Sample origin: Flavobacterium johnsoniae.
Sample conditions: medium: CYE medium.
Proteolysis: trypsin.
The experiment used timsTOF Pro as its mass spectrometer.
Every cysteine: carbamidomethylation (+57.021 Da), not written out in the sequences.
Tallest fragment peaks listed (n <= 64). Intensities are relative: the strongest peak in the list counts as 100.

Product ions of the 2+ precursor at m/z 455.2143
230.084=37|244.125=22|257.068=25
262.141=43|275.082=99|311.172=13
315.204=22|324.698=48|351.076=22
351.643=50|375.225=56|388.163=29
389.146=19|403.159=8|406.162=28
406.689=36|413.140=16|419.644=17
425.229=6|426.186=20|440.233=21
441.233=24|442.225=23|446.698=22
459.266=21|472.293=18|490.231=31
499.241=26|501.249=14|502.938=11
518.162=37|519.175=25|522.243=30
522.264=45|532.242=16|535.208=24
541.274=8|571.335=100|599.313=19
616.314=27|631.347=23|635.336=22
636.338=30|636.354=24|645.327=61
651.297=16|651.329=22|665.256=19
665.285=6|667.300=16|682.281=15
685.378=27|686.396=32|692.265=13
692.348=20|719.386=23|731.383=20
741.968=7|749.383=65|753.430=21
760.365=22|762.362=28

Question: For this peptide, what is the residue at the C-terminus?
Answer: That is lysine (K).

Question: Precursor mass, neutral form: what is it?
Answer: (m/z − 1.00728) × 2 = 908.414 Da.

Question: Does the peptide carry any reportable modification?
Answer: Modified: yes (oxidation on M4).

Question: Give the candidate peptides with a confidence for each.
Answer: CNLM(ox)LDK
Est. probability: 99%
Also possible: n/a

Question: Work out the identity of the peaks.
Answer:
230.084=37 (unassigned)|244.125=22 (y2-H2O)|257.068=25 (b2-H2O)
262.141=43 (y2)|275.082=99 (b2)|311.172=13 (unassigned)
315.204=22 (unassigned)|324.698=48 (unassigned)|351.076=22 (unassigned)
351.643=50 (unassigned)|375.225=56 (y3)|388.163=29 (b3)
389.146=19 (unassigned)|403.159=8 (unassigned)|406.162=28 (unassigned)
406.689=36 (unassigned)|413.140=16 (unassigned)|419.644=17 (unassigned)
425.229=6 (unassigned)|426.186=20 (unassigned)|440.233=21 (unassigned)
441.233=24 (unassigned)|442.225=23 (unassigned)|446.698=22 (p-NH3²⁺)
459.266=21 (unassigned)|472.293=18 (unassigned)|490.231=31 (unassigned)
499.241=26 (unassigned)|501.249=14 (unassigned)|502.938=11 (unassigned)
518.162=37 (unassigned)|519.175=25 (unassigned)|522.243=30 (unassigned)
522.264=45 (y4)|532.242=16 (unassigned)|535.208=24 (b4)
541.274=8 (unassigned)|571.335=100 (unassigned)|599.313=19 (unassigned)
616.314=27 (unassigned)|631.347=23 (unassigned)|635.336=22 (y5)
636.338=30 (unassigned)|636.354=24 (unassigned)|645.327=61 (unassigned)
651.297=16 (unassigned)|651.329=22 (unassigned)|665.256=19 (unassigned)
665.285=6 (unassigned)|667.300=16 (unassigned)|682.281=15 (unassigned)
685.378=27 (unassigned)|686.396=32 (unassigned)|692.265=13 (unassigned)
692.348=20 (unassigned)|719.386=23 (unassigned)|731.383=20 (y6-H2O)
741.968=7 (unassigned)|749.383=65 (y6)|753.430=21 (unassigned)
760.365=22 (unassigned)|762.362=28 (unassigned)

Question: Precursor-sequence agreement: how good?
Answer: The error is +4.9 ppm relative to the theoretical m/z of 455.2121.

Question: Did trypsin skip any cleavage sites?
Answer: No missed sites.

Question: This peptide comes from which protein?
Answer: RagB/SusD family nutrient uptake outer membrane protein (BKM63_00025, A0A1J7BYA9), residues 118 to 124.